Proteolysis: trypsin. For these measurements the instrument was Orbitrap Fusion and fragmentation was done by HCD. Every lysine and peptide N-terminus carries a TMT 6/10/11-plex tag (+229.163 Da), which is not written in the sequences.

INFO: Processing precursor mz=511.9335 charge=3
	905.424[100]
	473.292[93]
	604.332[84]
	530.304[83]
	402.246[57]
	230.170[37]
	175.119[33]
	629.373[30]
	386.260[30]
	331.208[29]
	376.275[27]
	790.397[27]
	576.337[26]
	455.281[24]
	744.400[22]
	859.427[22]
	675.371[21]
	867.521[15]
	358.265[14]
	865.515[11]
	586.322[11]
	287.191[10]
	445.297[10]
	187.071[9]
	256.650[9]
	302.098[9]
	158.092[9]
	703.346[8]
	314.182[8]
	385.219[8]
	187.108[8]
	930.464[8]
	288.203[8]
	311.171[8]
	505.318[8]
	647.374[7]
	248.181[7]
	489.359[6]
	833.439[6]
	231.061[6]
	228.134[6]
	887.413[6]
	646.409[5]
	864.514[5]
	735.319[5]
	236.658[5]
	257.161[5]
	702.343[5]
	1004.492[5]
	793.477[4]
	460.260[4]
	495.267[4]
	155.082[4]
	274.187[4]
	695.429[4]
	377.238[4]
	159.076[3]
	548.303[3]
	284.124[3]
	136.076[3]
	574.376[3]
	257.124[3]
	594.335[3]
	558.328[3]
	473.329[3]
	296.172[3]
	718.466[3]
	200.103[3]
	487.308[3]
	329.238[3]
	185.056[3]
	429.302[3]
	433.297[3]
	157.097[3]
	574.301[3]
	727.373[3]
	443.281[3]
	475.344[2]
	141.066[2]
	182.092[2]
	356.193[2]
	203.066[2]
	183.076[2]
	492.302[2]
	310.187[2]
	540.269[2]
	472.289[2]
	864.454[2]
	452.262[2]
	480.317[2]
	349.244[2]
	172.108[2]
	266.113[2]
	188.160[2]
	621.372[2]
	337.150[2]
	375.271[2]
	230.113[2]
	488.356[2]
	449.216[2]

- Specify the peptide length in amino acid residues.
  A total of 13 residues.

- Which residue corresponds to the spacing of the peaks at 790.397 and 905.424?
  With a residue mass of 115.027, aspartate (D) matches the gap of 115.027.

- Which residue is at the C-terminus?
  That is arginine (R).

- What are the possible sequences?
  * GVSMADDVQAGVR	99%

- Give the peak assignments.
  * 905.424 = b7
* 473.292 = b3
* 604.332 = b4
* 530.304 = y5
* 402.246 = y4
* 230.170 = intact tag
* 175.119 = y1
* 629.373 = y6
* 386.260 = b2
* 331.208 = y3
* 790.397 = b6
* 576.337 = a4
* 455.281 = b3-H2O
* 744.400 = y7
* 859.427 = y8
* 675.371 = b5
* 358.265 = a2
* 586.322 = b4-H2O
* 287.191 = b1
* 445.297 = a3
* 187.071 = int. AD
* 302.098 = int. ADD
* 158.092 = y1-NH3
* 314.182 = y3-NH3
* 385.219 = y4-NH3
* 187.108 = int. VS
* 930.464 = y9
* 647.374 = a5
* 231.061 = int. DD
* 228.134 = int. VQ
* 887.413 = b7-H2O
* 257.161 = y2-NH3
* 1004.492 = b8
* 274.187 = y2
* 159.076 = int. AD-CO
* 257.124 = int. QAG
* 200.103 = int. QA
* 157.097 = int. GV
* 727.373 = y7-NH3
* 356.193 = int. VQAG
* 203.066 = int. DD-CO
* 172.108 = int. QA-CO

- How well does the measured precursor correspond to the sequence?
  Error -2.2 ppm vs. calculated m/z 511.9346.

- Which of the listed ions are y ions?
  y1, y2, y3, y4, y5, y6, y7, y8 and y9.

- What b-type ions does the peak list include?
  b1, b2, b3, b4, b5, b6, b7 and b8.

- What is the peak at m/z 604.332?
  m/z 604.332 = b4; the first 4 residues (GVSM), charge 1+.